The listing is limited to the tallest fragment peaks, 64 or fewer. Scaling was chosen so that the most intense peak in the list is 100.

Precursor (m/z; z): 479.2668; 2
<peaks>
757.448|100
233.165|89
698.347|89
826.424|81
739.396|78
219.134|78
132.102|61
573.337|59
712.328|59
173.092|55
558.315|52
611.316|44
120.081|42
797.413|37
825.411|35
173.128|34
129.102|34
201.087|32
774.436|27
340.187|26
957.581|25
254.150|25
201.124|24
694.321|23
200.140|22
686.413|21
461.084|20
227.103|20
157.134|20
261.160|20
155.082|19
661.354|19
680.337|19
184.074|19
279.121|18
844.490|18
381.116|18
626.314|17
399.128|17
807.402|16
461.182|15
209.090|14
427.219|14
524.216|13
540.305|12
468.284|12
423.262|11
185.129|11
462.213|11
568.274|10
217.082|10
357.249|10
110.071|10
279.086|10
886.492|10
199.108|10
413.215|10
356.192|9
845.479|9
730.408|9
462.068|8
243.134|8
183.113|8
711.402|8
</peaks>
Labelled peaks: y1 at 132.102, y2 at 219.134, y5 at 558.315, y6 at 686.413, y7 at 757.448, y8 at 886.492, b2 at 201.087, b6 at 626.314, b7 at 739.396, b8 at 826.424, y2-H2O at 201.124, y5-H2O at 540.305, a2 at 173.092, a7 at 711.402, PEL internal at 340.187, PELS internal at 427.219, KPEL internal at 468.284
Proposed sequence: AEAKPELSL
Estimated probability: 0.99
Alternatives: none found
Mods: none
Mass error: +1.2 ppm
Cleavages seen: 7 of 8
Species: Homo sapiens
Residues the ladder does not order: P5-E6
Probably mixed in: FISPTGHSL [z=2] - b2 at 261.160, y3 at 356.192, y4 at 413.215, y6 at 611.316, y7 at 698.347

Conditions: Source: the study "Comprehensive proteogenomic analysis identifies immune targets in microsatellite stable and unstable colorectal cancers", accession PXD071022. The analysed material came from Homo sapiens. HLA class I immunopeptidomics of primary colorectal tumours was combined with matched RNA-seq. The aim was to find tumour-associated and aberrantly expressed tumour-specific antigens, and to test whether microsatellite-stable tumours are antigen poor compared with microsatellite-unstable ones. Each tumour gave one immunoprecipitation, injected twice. Sample details: material: primary tumor tissue (colon); clinical group: colorectal adenocarcinoma; extract: HLA class I peptides (W6/32 immunoprecipitation). The workflow contained no protease digestion step. Mass spectrometer: Orbitrap Ascend.